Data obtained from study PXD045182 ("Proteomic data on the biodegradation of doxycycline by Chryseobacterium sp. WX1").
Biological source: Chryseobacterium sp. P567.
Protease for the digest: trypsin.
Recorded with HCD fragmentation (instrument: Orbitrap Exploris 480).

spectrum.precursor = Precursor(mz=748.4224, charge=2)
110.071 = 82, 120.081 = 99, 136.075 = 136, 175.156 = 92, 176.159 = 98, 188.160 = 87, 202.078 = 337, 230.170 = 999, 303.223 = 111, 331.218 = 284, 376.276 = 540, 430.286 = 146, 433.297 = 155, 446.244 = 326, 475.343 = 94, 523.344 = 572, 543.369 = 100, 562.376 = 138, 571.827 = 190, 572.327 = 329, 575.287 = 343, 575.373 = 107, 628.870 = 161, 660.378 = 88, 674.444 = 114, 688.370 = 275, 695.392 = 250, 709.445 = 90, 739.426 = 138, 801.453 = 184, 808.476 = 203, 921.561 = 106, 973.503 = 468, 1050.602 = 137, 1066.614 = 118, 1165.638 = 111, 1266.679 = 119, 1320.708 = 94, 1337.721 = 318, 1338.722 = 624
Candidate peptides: {"[TMT6plex]-TDEILGDFK[TMT6plex]": "confident"}
Theoretical neutral mass: 1494.8336 Da; Backbone bonds with an ion: 7 of 8; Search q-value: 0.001; Precursor neutral mass: 1494.830 Da; Order not shown by the fragments: G6-D7
Ions assigned: 120.081 F immonium; 230.170 tag ion; 303.223 a1; 331.218 b1; 376.276 y1; 446.244 b2; 523.344 y2; 575.287 b3; 660.378 a4; 688.370 b4; 695.392 y4; 801.453 b5; 808.476 y5; 921.561 y6; 973.503 b7; 1050.602 y7; 1165.638 y8